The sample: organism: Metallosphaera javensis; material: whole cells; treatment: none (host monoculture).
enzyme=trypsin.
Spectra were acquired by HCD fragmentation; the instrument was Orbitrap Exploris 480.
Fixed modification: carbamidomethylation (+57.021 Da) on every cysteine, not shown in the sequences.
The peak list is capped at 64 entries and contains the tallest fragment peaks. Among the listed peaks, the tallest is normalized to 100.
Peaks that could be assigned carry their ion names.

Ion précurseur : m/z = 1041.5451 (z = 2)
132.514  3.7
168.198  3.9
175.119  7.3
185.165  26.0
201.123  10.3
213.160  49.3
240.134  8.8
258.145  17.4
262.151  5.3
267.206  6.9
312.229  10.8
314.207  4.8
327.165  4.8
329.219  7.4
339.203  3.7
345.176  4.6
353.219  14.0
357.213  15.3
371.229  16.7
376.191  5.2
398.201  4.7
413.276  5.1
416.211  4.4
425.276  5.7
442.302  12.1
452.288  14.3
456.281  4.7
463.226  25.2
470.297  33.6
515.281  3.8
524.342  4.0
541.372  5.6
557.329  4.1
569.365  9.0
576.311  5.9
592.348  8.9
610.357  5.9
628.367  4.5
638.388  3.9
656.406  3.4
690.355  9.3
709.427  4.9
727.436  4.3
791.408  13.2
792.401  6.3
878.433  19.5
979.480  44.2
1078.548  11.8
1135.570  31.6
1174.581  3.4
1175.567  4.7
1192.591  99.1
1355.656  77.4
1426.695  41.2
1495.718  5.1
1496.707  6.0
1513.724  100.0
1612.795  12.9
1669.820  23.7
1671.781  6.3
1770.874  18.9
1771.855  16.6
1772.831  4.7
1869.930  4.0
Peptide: none found